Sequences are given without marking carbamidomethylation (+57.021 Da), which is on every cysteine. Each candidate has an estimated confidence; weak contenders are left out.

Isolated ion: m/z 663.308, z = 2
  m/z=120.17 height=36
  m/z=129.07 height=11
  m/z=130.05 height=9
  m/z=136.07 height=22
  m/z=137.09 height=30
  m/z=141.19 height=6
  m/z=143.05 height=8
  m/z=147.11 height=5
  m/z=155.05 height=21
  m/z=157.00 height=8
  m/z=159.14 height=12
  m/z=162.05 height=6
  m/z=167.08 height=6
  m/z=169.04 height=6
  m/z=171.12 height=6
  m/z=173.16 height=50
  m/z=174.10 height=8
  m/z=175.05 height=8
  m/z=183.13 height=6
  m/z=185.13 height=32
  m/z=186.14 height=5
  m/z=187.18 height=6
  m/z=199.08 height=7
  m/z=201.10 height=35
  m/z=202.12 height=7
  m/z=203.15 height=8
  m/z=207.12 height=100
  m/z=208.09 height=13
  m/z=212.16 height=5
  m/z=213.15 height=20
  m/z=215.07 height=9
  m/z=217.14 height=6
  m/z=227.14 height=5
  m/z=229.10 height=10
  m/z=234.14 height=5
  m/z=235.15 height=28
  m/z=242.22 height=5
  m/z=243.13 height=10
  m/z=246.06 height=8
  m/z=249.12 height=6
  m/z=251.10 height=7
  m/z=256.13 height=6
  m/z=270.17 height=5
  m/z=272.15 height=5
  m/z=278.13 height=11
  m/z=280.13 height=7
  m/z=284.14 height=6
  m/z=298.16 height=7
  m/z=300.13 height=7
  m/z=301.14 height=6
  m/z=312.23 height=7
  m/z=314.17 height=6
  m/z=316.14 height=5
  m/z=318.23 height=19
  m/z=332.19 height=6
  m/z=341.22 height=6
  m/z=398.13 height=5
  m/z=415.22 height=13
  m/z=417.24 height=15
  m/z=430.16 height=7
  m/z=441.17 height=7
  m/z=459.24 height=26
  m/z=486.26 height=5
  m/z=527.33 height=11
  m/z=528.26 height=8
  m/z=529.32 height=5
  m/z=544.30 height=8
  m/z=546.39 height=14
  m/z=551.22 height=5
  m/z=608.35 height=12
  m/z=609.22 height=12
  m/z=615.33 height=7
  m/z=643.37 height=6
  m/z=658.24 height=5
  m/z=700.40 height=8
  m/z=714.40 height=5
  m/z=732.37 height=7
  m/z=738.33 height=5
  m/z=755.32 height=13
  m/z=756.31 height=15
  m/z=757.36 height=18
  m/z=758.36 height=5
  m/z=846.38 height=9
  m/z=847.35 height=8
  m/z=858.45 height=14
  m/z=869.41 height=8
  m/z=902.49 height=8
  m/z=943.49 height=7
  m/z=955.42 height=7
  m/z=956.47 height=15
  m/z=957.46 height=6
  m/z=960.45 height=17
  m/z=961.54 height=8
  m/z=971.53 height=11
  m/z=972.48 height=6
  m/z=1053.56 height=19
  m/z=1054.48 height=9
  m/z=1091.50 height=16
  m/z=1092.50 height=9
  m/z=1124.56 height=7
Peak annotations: {"155.05": "y1", "318.23": "y2", "417.24": "y3", "732.37": "y5", "846.38": "y6", "960.45": "y7", "1091.50": "y8", "235.15": "b2", "137.09": "y1-18", "300.13": "y2-18", "714.40": "y5-18", "943.49": "y7-17", "217.14": "b2-18", "207.12": "a2", "546.39": "y4 or y8^2", "120.17": "F immonium", "136.07": "Y immonium", "159.14": "W immonium", "961.54": "y7 M+1", "1092.50": "y8 M+1"}
Possible peptides:
1. SFMNNWEVYK[+8.0142] - 99%
Share of listed intensity explained: 34%; Protein match: ATP-dependent 6-phosphofructokinase, muscle type (PFKM, P08237); Precursor neutral mass: 1324.601 Da

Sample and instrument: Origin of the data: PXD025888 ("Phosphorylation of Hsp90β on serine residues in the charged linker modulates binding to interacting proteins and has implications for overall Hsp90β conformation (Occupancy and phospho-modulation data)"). Organism(s): Homo sapiens. The spectra were recorded on Orbitrap Fusion. Expect fragment mass errors of up to 0.5 m/z.